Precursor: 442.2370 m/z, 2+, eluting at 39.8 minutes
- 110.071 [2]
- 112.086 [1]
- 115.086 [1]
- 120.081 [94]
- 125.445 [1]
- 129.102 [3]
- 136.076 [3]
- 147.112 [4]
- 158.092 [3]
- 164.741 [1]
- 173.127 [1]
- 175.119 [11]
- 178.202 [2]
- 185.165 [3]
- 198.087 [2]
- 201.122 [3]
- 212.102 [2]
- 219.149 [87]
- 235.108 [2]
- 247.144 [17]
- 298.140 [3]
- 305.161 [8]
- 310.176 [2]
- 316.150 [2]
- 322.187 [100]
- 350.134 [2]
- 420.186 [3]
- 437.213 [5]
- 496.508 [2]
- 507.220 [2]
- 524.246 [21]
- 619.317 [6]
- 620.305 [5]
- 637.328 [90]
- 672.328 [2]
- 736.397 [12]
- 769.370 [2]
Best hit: FVLSDFR
Match probability: 0.99
Other possibilities: none in contention
Intensity explained: 94%; Bond coverage: 6 of 6; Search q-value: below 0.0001; Species: Saccharomyces cerevisiae; Observed mass: 882.459 Da
Assigned peaks: 112.086: Imm-R-NH3, 120.081: Imm-F, 158.092: y1-NH3, 173.127: internal LS-CO, 175.119: y1, 201.122: internal LS, 219.149: a2, 247.144: b2, 298.140: internal LSD-H2O, 305.161: y2-NH3, 316.150: internal LSD, 322.187: y2, 350.134: internal SDF, 420.186: y3-NH3, 437.213: y3, 507.220: y4-NH3, 524.246: y4, 619.317: y5-H2O, 620.305: y5-NH3, 637.328: y5, 736.397: y6

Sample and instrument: The sample was taken from Saccharomyces cerevisiae. Sample details: method: Orbitrap Fusion Lumos, C-terminal FLAG tag dataset. Proteolytic enzyme: trypsin.